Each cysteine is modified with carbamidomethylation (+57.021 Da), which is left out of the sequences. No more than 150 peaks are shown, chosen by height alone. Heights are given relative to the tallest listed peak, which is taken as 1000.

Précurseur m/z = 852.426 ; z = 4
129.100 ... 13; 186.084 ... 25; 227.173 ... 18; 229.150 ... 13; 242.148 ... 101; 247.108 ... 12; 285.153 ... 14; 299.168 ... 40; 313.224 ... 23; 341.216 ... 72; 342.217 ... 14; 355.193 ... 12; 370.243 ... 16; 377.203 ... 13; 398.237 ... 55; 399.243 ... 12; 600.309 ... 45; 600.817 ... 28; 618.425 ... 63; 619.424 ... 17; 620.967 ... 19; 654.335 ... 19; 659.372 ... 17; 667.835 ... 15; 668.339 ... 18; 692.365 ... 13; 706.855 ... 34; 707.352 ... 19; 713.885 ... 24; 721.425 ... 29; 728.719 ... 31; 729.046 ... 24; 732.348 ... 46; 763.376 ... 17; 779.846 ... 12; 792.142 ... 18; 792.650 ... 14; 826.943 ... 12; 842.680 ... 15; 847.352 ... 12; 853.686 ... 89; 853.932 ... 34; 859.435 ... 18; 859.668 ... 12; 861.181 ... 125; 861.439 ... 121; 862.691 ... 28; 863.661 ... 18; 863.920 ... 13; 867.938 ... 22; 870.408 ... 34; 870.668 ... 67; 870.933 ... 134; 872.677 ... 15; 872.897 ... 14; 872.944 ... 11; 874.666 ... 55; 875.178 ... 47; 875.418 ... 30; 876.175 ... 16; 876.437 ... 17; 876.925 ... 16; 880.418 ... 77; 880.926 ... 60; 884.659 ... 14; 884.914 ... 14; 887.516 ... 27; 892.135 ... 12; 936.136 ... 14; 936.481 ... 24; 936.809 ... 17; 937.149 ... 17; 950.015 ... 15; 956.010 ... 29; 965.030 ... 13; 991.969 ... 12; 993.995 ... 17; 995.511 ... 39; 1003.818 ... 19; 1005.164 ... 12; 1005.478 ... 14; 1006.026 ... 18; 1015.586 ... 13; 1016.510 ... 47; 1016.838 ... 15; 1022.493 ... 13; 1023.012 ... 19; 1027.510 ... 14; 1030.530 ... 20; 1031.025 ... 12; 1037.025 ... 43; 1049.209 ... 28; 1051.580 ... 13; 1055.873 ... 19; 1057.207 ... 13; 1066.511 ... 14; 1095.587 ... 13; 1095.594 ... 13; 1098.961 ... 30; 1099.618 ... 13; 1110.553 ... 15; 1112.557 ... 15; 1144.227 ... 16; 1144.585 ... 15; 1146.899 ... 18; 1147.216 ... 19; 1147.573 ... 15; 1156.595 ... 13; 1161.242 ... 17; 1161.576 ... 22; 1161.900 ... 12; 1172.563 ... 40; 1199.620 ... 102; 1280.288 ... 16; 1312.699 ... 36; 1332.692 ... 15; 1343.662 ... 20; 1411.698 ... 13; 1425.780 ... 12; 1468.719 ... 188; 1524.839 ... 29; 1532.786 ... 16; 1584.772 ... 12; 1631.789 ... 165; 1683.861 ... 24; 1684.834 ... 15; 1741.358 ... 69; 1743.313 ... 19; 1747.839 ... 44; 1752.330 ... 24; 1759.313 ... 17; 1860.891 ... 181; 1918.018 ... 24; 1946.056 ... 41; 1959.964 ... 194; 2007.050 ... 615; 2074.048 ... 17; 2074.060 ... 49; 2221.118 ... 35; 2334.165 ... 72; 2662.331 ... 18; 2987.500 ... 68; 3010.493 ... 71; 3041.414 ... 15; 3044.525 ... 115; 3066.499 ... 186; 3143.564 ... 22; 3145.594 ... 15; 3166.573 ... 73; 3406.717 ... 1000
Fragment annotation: 377.203 is y3+, 732.348 is y6+, 1199.620 is y10+, 600.309 is y10++, 1411.698 is y12+, 1468.719 is y13+, 1631.789 is y14+, 880.418 is y15++, 1860.891 is y16+, 620.967 is y16+++, 1959.964 is y17+, 1037.025 is y18++, 1110.553 is y19++, 2334.165 is y20+, 2662.331 is y23+, 1003.818 is y26+++, 3066.499 is y27+, 1055.873 is y28+++, 792.142 is y28++++, 242.148 is b3+, 341.216 is b4+, 398.237 is b5+, 313.224 is a4+, 370.243 is a5+, 3406.717 is precursor+, 342.217 is b4+ 13C, 399.243 is b5+ 13C, 880.926 is y15++ 13C
Top hit: GAIVGPDISQLNFIVTQYGPDPLEKPEETKE, carrying a sodium ion in place of a proton (+21.982 Da) at an undetermined site (uncertain, 40%) / none of these (uncertain, 60%)

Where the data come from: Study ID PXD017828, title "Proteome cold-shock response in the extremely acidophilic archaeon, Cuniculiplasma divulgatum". The sample derives from Cuniculiplasma divulgatum. The sample: strain: S5 (JCM 30642T); material: cells; medium: modified DSMZ medium 88. Digestion protease: trypsin.